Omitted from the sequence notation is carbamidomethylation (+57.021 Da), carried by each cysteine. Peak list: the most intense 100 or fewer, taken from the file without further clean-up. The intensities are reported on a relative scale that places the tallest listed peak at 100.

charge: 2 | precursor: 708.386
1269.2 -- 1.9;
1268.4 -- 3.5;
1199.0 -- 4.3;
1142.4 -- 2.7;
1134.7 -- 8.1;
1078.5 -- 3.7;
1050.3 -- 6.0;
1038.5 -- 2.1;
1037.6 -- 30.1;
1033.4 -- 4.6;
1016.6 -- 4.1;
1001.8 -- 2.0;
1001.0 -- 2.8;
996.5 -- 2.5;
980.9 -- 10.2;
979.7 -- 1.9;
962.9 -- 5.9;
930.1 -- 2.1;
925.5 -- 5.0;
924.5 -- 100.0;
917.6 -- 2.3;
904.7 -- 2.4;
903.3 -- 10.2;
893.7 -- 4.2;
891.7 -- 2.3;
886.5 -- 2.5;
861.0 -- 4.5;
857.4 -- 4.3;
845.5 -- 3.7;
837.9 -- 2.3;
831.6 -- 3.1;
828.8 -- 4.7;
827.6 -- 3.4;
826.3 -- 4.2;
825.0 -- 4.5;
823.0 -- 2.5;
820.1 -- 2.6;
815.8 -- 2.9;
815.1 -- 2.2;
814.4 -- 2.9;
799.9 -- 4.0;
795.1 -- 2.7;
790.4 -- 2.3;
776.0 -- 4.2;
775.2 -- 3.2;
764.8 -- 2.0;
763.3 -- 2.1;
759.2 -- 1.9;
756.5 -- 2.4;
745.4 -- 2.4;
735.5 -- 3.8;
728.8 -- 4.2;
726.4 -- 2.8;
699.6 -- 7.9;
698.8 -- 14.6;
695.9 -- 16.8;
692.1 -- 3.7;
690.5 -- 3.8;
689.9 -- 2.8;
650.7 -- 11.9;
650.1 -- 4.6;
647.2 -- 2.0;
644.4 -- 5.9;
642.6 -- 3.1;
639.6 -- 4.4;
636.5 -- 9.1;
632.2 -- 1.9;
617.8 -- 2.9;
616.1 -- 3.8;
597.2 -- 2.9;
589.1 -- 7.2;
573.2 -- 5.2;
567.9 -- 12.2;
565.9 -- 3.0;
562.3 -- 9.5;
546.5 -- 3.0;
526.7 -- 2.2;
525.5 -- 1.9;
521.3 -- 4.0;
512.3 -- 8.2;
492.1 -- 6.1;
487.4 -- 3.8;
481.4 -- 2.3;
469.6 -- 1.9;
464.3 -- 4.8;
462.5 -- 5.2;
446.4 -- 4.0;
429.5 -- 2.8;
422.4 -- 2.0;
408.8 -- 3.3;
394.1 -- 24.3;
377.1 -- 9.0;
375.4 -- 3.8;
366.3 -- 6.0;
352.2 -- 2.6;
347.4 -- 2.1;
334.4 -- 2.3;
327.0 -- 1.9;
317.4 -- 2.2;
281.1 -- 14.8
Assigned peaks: y5 = 487.4, y8 +VGL = 756.5, y9 +A = 827.6, y10 +P = 924.5, y11 +L = 1037.6, y12 +P = 1134.7, y12^2+ = 567.9, b4 = 492.1, b5 +P = 589.1, b3-H3PO4 = 281.1, b4-H3PO4 = 394.1, b6-H3PO4 = 562.3, a6 = 632.2, y10 isotope = 925.5, y11 isotope = 1038.5
Putative peptide: S[Phospho]NPLPAVGLGLVAK (0.99)
Formula: C61H107N16O20P
Intensity explained: 40%
Backbone bonds with an ion: 6 of 13
Observed mass: 1414.757 Da
Order taken from the database: S1-N2, V7-L9, G10-K14

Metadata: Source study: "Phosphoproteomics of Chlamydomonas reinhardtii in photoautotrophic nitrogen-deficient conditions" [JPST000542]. The proteins underwent trypsin digestion. For these measurements the instrument was LTQ Orbitrap. Fragment m/z values are accurate only to about 0.5.